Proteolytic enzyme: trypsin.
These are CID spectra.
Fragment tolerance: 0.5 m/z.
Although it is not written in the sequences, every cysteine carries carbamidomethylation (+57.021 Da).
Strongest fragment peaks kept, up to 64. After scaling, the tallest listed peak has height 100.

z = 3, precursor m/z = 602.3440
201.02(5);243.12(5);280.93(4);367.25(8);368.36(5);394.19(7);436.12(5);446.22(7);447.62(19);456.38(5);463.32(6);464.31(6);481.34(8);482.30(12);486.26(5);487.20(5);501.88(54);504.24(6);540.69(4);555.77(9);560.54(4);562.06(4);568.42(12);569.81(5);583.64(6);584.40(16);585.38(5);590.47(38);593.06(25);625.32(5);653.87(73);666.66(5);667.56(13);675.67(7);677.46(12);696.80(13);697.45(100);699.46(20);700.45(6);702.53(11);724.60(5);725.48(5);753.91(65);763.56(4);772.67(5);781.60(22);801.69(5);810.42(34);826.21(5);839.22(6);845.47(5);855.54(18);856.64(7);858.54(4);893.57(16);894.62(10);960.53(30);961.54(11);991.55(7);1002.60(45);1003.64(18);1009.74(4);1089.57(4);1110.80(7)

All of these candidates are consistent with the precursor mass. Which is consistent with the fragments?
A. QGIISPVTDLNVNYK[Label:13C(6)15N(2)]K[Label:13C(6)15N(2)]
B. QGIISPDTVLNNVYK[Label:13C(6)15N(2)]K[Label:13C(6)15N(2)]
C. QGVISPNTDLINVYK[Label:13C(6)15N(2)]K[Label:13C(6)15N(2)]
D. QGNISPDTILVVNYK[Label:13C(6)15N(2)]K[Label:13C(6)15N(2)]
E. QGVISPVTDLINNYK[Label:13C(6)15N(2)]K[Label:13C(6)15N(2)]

QGIISPVTDLNVNYK[Label:13C(6)15N(2)]K[Label:13C(6)15N(2)], labeled A.

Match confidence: 0.99
Peak identities: 568.42: y4, 667.56: y5, 781.60: y6, 1009.74: y8, 1110.80: y9, 555.77: y9^2+, 653.87: y11^2+, 697.45: y12^2+, 753.91: y13^2+, 810.42: y14^2+, 839.22: y15^2+, 456.38: b9^2+, 826.21: b15^2+, 763.56: y6-H2O, 481.34: b5-H2O, 482.30: b5-NH3, 677.46: b7-H2O, 893.57: b9-H2O